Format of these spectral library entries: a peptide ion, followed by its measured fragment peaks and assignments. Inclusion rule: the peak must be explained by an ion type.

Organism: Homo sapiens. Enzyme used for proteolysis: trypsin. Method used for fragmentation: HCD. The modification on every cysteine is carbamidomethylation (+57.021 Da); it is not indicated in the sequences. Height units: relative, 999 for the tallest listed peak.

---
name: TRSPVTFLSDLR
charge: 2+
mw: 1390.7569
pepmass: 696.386
mass: [120.081, 158.092, 169.134, 173.129, 175.119, 183.113, 197.128, 201.123, 241.129, 258.156, 271.176, 288.203, 328.162, 345.188, 687.380, 750.410, 851.464, 1047.582, 1086.557, 1104.568, 1134.615]
I: [345, 39, 34, 35, 157, 33, 31, 45, 101, 60, 45, 999, 23, 31, 48, 29, 49, 95, 24, 535, 102]
annotation: ["immonium F", "y1-NH3", "int(PV-CO)", "int(VT-CO)", "y1", "int(VT-H2O)", "int(PV)", "int(VT)", "b2-NH3", "b2", "y2-NH3", "y2", "b3-NH3", "b3", "parent-H2O++", "y6", "y7", "y9", "b10-H2O", "b10", "y10"]
How sure: firm